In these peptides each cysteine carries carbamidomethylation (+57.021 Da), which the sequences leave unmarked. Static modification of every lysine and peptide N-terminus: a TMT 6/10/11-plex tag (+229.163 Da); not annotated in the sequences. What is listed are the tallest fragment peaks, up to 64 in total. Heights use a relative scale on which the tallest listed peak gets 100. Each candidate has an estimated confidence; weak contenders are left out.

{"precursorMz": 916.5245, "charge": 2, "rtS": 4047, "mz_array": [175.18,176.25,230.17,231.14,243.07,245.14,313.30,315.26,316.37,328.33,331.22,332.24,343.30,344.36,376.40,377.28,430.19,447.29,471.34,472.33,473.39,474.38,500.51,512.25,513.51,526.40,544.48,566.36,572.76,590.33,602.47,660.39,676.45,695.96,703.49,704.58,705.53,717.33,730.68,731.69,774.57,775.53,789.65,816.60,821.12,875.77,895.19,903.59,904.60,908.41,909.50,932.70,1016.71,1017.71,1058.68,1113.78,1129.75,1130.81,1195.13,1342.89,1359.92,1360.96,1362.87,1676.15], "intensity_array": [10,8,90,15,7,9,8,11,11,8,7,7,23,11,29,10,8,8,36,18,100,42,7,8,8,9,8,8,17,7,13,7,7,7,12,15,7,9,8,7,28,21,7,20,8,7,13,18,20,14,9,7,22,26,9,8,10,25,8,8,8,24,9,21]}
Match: LQTSDELLTEPK [confident]
PTMs: only the fixed ones
Precursor error: +0.0 ppm
Intensity explained: 42%
Backbone bonds with an ion: 9 of 11
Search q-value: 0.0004
From protein: RAD50-interacting protein 1 (RINT1, Q6NUQ1)
Location: 277-288
Ions assigned: 315.26 (a1), 343.30 (b1), 376.40 (y1), 377.28 (y1 iso1), 471.34 (b2), 473.39 (y2), 474.38 (y2 iso1), 544.48 (a3), 602.47 (y3), 703.49 (y4), 774.57 (b5), 816.60 (y5), 903.59 (b6), 908.41 (p-NH3++), 1016.71 (b7), 1058.68 (y7), 1129.75 (b8), 1359.92 (b10)

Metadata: Organism: Homo sapiens. Enzymatic digestion was performed using trypsin. Tandem mass spectra were obtained on Orbitrap Fusion by means of HCD fragmentation. MS2 resolution: low (0.5 m/z tolerance).